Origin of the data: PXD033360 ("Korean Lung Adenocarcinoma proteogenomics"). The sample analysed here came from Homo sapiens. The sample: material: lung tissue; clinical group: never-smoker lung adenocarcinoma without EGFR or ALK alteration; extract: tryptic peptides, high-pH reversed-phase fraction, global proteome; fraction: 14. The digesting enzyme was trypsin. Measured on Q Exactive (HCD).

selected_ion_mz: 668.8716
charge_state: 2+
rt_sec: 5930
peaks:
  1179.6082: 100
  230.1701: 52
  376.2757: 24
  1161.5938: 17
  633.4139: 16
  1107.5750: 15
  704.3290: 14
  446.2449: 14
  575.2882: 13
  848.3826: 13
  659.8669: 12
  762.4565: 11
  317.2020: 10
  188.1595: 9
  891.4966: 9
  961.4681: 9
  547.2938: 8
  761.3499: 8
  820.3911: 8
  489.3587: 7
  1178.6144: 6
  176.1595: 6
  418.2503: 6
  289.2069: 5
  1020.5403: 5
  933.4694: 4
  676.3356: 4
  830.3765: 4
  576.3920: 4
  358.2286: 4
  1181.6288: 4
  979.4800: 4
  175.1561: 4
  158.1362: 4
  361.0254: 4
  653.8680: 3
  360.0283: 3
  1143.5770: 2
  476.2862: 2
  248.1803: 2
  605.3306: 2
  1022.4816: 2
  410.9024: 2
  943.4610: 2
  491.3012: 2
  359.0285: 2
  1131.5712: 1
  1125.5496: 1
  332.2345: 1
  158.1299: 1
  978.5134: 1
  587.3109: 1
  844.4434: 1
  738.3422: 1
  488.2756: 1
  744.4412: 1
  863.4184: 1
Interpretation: [TMT6plex]-SEEEGSLK[TMT6plex]
Confidence: almost certain
PTMs: a TMT 6/10/11-plex tag on the N-terminus and a TMT 6/10/11-plex tag on K8; Formula: C51[13C]8H99N11[15N]2O21; Precursor mass error: -0.1 ppm; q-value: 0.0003; Source protein: Carbonic anhydrase 9 (CA9, Q16790); Protein positions: 102-109; Taxon: Homo sapiens; Residues the ladder does not order: none
What each peak is:
- 230.1701: cleaved tag
- 289.2069: a1
- 317.2020: b1
- 376.2757: y1
- 418.2503: a2
- 446.2449: b2
- 489.3587: y2
- 547.2938: a3
- 575.2882: b3
- 576.3920: y3
- 633.4139: y4
- 659.8669: parent-H2O(2+)
- 676.3356: a4
- 704.3290: b4
- 744.4412: y5-H2O
- 761.3499: b5
- 762.4565: y5
- 820.3911: a6
- 830.3765: b6-H2O
- 848.3826: b6
- 891.4966: y6
- 933.4694: a7
- 943.4610: b7-H2O
- 961.4681: b7
- 1020.5403: y7